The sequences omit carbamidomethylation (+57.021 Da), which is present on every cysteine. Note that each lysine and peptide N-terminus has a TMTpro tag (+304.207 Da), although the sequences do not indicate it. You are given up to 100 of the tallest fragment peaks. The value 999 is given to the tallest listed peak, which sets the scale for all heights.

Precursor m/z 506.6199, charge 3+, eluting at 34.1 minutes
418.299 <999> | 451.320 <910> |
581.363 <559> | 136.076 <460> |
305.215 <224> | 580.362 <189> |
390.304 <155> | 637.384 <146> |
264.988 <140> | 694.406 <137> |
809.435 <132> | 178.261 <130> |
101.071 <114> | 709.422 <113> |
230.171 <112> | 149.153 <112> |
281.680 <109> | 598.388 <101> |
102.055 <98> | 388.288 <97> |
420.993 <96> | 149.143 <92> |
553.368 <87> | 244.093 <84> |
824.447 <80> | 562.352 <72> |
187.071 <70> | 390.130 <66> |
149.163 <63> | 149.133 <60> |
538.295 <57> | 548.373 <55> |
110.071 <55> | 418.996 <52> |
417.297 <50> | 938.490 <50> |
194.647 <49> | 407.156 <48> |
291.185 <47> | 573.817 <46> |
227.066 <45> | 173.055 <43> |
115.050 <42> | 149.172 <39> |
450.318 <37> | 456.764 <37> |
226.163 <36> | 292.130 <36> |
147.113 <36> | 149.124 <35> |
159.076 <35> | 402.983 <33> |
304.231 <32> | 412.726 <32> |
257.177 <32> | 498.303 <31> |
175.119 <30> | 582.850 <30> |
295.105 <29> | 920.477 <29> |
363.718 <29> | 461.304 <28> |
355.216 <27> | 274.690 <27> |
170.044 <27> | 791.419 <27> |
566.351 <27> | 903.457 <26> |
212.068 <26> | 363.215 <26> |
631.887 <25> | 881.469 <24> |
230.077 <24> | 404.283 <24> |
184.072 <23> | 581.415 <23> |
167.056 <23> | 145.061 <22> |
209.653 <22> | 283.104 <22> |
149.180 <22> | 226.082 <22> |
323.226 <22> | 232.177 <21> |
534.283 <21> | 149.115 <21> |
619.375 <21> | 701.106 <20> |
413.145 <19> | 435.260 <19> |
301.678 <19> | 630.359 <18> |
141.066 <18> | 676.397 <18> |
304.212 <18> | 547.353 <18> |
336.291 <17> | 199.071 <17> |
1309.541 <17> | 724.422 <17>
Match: LYQDGGEK 0.99
Mods: only the fixed ones; Matched intensity: 66%; Backbone bonds with an ion: 7 of 7; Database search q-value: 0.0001; Protein: Oxidoreductase-like domain-containing protein 1 (Oxld1, Q9CR10); Protein positions: 164-171; Species: Mus musculus; Residues whose order the peaks leave open: none
What each peak is: 451.320 [y(1)], 226.163 [y(1)++], 580.362 [y(2)], 637.384 [y(3)], 694.406 [y(4)], 809.435 [y(5)], 418.299 [b(1)], 581.363 [b(2)], 709.422 [b(3)], 824.447 [b(4)], 881.469 [b(5)], 938.490 [b(6)], 562.352 [y(2)-H2O], 281.680 [y(2)-H2O++], 619.375 [y(3)-H2O], 676.397 [y(4)-H2O], 791.419 [y(5)-H2O], 920.477 [b(6)-H2O], 390.304 [a(1)], 553.368 [a(2)], 115.050 [internal-GG], 145.061 [internal-DG-CO], 159.076 [internal-GE-CO], 173.055 [internal-DG], 187.071 [internal-GE], 230.077 [internal-DGG], 244.093 [internal-QD], 292.130 [internal-YQ], 407.156 [internal-YQD], 101.071 [Q immonium], 102.055 [E immonium], 136.076 [Y immonium], 305.215 [cleaved tag]

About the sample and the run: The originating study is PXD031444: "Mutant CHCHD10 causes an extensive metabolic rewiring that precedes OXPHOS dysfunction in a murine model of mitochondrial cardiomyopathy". In terms of species, the sample is from Mus musculus. Protease: trypsin. Instrument and fragmentation method: Orbitrap Fusion Lumos, HCD.